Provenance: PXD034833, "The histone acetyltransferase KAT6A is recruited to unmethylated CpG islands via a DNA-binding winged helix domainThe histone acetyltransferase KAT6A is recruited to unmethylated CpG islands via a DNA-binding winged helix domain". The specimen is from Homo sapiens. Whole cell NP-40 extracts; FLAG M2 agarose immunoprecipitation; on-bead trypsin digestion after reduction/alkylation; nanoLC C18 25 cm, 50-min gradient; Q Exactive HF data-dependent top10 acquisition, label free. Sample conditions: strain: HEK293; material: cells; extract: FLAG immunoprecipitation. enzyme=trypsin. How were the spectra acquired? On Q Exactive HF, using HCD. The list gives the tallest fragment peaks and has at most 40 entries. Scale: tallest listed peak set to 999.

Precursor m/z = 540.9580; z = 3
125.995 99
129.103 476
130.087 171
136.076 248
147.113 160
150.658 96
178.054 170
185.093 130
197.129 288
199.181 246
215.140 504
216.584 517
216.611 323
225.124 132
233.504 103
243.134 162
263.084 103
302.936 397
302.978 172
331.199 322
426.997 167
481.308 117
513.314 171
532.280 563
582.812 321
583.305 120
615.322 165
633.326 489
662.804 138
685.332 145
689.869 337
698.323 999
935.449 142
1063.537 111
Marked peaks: y1 +K at 147.11, y3 +PS at 331.20, y9 at 1063.54, y9²⁺ at 532.28, y10²⁺ +T at 582.81, y11²⁺ +T at 633.33, y12²⁺ +L at 689.87, b2 +EI at 243.13, y1-H2O at 129.10, y1-NH3 at 130.09, b2-H2O at 225.12, a2 at 215.14, imm Y at 136.08
Suggested sequence: EILTTPNRYTTPSK
Conf.: probable
Modified residues: none
Elemental formula: C71H117N19O24
Monoisotopic mass: 1619.8519 Da
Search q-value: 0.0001
Protein match: Maternal embryonic leucine zipper kinase (MELK, Q14680)
Residues: 456-469
Order not fixed by the main ion series: E1-I2, P6-T11, P12-S13